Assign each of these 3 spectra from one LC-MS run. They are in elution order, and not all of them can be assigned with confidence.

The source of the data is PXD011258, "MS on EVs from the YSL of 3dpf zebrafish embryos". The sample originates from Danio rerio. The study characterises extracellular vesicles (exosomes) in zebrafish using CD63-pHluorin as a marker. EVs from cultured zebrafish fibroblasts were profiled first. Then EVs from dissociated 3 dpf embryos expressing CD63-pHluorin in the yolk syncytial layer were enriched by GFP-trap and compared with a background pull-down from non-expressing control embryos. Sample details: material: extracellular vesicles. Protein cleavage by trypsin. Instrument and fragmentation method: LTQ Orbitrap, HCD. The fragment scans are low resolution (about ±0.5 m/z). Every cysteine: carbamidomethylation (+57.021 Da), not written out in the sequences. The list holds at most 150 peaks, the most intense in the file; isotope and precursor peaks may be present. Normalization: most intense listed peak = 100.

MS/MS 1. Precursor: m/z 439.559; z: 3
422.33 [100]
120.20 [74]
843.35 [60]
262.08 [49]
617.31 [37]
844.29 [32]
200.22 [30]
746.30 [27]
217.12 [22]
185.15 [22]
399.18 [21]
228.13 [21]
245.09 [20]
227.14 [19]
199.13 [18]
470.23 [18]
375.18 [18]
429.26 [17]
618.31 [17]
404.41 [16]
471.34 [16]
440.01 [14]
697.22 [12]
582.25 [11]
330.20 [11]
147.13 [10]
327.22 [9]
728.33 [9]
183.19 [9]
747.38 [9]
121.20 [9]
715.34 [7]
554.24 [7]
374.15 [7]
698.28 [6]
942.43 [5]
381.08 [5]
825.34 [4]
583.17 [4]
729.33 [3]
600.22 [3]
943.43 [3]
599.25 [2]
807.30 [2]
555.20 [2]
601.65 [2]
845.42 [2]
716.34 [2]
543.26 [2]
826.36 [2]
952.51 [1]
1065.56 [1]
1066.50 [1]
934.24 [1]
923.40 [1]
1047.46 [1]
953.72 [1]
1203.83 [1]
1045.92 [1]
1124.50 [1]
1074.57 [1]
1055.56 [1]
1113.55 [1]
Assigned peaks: 147.13 [y1 +K], 399.18 [y3 +HD], 200.22 [y3^2], 470.23 [y4 +A], 617.31 [y5 +F], 746.30 [y6 +E], 374.15 [y6^2], 843.35 [y7 +P], 422.33 [y7^2], 942.43 [y8 +V], 375.18 [b3 +FNL], 381.08 [y3-H2O], 599.25 [y5-H2O], 600.22 [y5-NH3], 728.33 [y6-H2O], 825.34 [y7-H2O], 554.24 [b5-NH3], 245.09 [b2-NH3 or y2-NH3], 262.08 [y2 or b2], 120.20 [F immonium], 555.20 [b5-NH3 M+1], 618.31 [y5 M+1], 747.38 [y6 M+1], 826.36 [y7-H2O M+1], 844.29 [y7 M+1], 943.43 [y8 M+1]
Potential peptides:
* FNLVPEFAHDK, secure, 99%
Theoretical neutral mass: 1315.6561 Da
Backbone bonds with an ion: 7 of 10
Measured neutral mass: 1315.655 Da

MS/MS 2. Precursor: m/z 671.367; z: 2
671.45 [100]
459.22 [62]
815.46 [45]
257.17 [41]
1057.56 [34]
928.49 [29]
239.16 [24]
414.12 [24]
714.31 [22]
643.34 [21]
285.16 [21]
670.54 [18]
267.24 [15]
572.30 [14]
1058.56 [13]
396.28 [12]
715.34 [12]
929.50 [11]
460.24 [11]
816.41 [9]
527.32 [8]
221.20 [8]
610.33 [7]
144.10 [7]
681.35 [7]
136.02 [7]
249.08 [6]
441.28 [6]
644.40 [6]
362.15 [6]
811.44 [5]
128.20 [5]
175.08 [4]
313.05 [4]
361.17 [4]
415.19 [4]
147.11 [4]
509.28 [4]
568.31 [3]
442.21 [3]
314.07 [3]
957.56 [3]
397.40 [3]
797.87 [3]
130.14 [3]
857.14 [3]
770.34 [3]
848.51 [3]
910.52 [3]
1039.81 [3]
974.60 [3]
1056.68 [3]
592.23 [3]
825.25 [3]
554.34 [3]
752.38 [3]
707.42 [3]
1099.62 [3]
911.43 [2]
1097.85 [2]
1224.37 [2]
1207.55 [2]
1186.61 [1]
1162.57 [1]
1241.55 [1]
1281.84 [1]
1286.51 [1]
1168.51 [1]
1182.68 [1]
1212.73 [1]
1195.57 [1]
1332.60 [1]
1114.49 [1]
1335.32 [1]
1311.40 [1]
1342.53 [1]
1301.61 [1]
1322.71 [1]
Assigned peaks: 147.11 [y1 +K], 362.15 [y3 +SQ], 459.22 [y4 +P], 572.30 [y5 +L], 643.34 [y6 +A], 714.31 [y7 +A], 815.46 [y8 +T], 928.49 [y9 +L], 1057.56 [y10 +E], 285.16 [b2 +(+42.01)-EI], 414.12 [b3 +E], 527.32 [b4 +L], 770.34 [b7 +TAA], 1195.57 [b11], 130.14 [y1-NH3], 441.28 [y4-H2O], 554.34 [y5-H2O], 910.52 [y9-H2O], 267.24 [b2-H2O], 396.28 [b3-H2O], 509.28 [b4-H2O], 610.33 [b5-H2O], 681.35 [b6-H2O], 752.38 [b7-H2O], 144.10 [a1], 257.17 [a2 or y2-H2O], 397.40 [b3-H2O M+1], 415.19 [b3 M+1], 460.24 [y4 M+1], 644.40 [y6 M+1], 715.34 [y7 M+1], 816.41 [y8 M+1], 929.50 [y9 M+1], 1058.56 [y10 M+1]
Potential peptides:
* (+42.01)-EIELTAALPSQK, uncertain, 60%
Measured neutral mass: 1340.719 Da

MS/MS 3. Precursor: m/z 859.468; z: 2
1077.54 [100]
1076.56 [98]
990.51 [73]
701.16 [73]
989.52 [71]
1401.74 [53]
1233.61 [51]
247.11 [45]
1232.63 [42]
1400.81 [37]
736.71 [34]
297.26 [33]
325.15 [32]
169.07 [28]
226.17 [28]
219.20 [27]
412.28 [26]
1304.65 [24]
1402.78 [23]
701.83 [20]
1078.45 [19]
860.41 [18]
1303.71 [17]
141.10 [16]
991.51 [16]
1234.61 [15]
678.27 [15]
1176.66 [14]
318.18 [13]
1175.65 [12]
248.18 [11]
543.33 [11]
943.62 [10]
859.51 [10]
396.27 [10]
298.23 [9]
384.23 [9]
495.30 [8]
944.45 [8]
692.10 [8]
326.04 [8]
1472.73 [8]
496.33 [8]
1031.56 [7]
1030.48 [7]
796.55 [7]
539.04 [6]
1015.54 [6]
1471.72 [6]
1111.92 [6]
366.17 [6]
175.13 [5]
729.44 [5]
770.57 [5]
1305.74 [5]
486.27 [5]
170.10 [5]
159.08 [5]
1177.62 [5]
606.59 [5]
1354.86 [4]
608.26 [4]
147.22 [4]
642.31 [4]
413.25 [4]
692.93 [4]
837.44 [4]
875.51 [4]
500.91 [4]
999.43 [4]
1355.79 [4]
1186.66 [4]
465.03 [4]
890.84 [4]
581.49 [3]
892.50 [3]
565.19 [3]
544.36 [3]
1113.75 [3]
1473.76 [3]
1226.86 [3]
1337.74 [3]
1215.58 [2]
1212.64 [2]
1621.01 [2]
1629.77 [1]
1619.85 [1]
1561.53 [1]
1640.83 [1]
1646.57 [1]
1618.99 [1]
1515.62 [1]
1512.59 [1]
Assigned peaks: 175.13 [y1 +R], 565.19 [y4 +NLY], 678.27 [y5 +L], 892.50 [y7 +S(+27.99)V], 989.52 [y8 +P], 495.30 [y8^2], 1076.56 [y9 +S], 1175.65 [y10 +V], 1232.63 [y11 +G], 1303.71 [y12 +A], 1400.81 [y13 +P], 701.16 [y13^2], 1471.72 [y14 +A], 736.71 [y14^2], 247.11 [b2 +VF], 318.18 [b3 +A], 486.27 [b5 +PA], 543.33 [b6 +G], 642.31 [b7 +V], 729.44 [b8 +S], 875.51 [y7-NH3], 1215.58 [y11-NH3], 219.20 [a2], 544.36 [b6 M+1]
Potential peptides:
* VFAPAGVSPS(+27.99)VLNLYR, probable, 85%
Theoretical neutral mass: 1716.9199 Da
Backbone bonds with an ion: 11 of 15
From protein: Vitellogenin 2 (vtg2, Q1MTC4)
Taxon: Danio rerio
Measured neutral mass: 1716.921 Da